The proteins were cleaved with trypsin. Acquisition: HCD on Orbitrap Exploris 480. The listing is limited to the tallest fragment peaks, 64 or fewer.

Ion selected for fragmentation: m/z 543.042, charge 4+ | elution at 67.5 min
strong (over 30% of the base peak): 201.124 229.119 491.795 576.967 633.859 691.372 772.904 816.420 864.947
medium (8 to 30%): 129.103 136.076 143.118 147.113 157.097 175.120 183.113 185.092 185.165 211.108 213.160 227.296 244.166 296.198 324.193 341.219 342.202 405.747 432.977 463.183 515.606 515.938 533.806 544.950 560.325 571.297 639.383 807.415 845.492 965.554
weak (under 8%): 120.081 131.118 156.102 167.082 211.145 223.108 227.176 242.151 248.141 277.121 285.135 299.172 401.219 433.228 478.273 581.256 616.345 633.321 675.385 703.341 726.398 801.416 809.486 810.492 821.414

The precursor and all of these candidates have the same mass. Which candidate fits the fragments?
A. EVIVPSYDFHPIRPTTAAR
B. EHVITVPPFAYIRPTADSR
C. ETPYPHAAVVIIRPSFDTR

The peptide is EVIVPSYDFHPIRPTTAAR (A). Matched b and y ions stand at 13 for A, 1 for B and 2 for C.

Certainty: secure, 99%
Assignments:
* 120.081 = immonium F
* 136.076 = immonium Y
* 157.097 = internal PS-CO
* 167.082 = internal PS-H2O
* 175.120 = y1
* 185.092 = internal PS
* 185.165 = internal VI-CO
* 201.124 = a2
* 211.108 = b2-H2O
* 211.145 = internal PI
* 213.160 = internal VI
* 229.119 = b2
* 285.135 = internal FH
* 324.193 = b3-H2O
* 342.202 = b3
* 401.219 = y4-NH3
* 463.183 = internal PSYD
* 491.795 = y9(2+)
* 515.606 = y13(3+)
* 515.938 = y13(3+) iso1
* 560.325 = y10(2+)
* 576.967 = y15(3+)
* 616.345 = y6
* 633.859 = y11(2+)
* 691.372 = y12(2+)
* 772.904 = y13(2+)
* 807.415 = y14-H2O(2+)
* 816.420 = y14(2+)
* 864.947 = y15(2+)
* 965.554 = y9-NH3